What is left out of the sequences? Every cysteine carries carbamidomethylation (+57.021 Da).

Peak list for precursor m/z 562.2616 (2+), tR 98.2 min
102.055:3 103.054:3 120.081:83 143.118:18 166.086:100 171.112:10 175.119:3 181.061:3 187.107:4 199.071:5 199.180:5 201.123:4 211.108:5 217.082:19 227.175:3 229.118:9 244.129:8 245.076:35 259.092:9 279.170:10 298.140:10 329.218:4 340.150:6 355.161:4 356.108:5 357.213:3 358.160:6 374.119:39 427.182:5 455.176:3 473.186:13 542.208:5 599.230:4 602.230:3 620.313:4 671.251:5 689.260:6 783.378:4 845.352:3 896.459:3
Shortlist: {"DEEVESVGLF": "99%"}
PTMs: none | Precursor error: +0.5 ppm | Intensity explained: 86% | Bonds covered: 7 of 9 | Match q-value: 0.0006 | Cleavage: one end was not made by the enzyme | Order taken from the database: D1-E2, V7-G8
Identified fragments:
102.055 3 imm(E)
103.054 3 ?
120.081 83 imm(F)
143.118 18 internal-GL-CO
166.086 100 y1
171.112 10 internal-GL
175.119 3 ?
181.061 3 ?
187.107 4 internal-SV
199.071 5 ?
199.180 5 ?
201.123 4 internal-EV-CO
211.108 5 internal-EV-H2O
217.082 19 a2
227.175 3 ?
229.118 9 internal-EV
244.129 8 internal-SVG
245.076 35 b2
259.092 9 internal-EE
279.170 10 y2
298.140 10 ?
329.218 4 ?
340.150 6 internal-EEV-H2O
355.161 4 ?
356.108 5 b3-H2O
357.213 3 internal-SVGL
358.160 6 internal-EEV
374.119 39 b3
427.182 5 ?
455.176 3 b4-H2O
473.186 13 b4
542.208 5 ?
599.230 4 ?
602.230 3 b5
620.313 4 ?
671.251 5 b6-H2O
689.260 6 b6
783.378 4 ?
845.352 3 b8
896.459 3 ?

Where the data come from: The proteins were cleaved with trypsin. What were the spectra measured on? Q Exactive HF.